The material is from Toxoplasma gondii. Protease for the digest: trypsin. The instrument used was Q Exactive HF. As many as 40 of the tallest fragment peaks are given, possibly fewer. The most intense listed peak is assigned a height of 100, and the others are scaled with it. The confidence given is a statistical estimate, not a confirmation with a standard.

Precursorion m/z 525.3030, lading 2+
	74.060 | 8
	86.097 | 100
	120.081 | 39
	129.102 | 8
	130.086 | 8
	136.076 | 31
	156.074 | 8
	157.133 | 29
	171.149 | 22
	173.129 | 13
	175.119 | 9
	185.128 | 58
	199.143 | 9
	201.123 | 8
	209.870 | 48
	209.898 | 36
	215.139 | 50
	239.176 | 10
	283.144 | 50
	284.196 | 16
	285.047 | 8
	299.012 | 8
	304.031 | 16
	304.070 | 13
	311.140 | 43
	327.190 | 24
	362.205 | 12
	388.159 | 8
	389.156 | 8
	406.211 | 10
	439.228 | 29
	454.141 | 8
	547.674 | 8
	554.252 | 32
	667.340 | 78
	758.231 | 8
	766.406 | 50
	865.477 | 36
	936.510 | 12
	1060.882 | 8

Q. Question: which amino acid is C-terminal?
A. It is arginine (R).

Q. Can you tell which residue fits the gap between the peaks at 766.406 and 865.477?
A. The residue matching the gap of 99.071 is valine (V), residue mass 99.068.

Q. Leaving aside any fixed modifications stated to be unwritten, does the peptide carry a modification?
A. No.

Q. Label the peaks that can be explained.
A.
y1 +R: 175.12
y3 +YT: 439.23
y4 +D: 554.25
y5 +L: 667.34
y6 +V: 766.41
y7 +V: 865.48
y8 +A: 936.51
b2 +LA: 185.13
b3 +V: 284.20
a2: 157.13
VV-CO internal: 171.15
VV internal: 199.14
Imm-T: 74.06
Imm-L/I: 86.10
Imm-Y: 136.08

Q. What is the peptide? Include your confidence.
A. LAVVLDYTR - very strong